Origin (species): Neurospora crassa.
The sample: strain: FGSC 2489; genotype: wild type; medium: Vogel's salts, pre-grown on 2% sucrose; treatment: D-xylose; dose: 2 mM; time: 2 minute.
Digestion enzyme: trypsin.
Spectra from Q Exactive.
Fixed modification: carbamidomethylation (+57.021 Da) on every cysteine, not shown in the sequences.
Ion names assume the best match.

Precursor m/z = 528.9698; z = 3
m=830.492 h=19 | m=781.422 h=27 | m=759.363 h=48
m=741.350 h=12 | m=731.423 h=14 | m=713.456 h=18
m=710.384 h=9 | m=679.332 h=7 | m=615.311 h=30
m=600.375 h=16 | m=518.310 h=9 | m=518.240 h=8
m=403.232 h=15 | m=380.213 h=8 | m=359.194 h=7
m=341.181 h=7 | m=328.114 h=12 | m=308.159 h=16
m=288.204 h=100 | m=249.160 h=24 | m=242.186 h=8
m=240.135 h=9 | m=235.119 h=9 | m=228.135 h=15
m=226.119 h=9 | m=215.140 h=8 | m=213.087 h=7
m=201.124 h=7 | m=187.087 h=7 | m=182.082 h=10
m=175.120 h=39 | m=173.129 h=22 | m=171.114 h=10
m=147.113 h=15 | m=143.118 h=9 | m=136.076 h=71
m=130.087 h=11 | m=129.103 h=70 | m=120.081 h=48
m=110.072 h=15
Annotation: 175.12: y1+, 288.20: y2+, 403.23: y3+, 615.31: y5+, 308.16: y5++, 759.36: y7+, 242.19: b2+, 600.38: b6+, 713.46: b7+, 741.35: y7-H2O+, 328.11: internal PDD, 359.19: internal LTGS
First choice: IKLTGSLIGSPDDIR
Reliability: high, 99%
Theoretical neutral mass: 1583.8883 Da
Share of listed intensity explained: 40%
Cleavages seen: 8 of 14
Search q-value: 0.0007
Source protein: alcohol dehydrogenase (NADP(+)) (NCU08402, Q7SC51)
Position in protein: 303-317
Precursor neutral mass: 1583.888 Da
Order taken from the database: I1-K2, L3-S6, G9-S10, P11-D12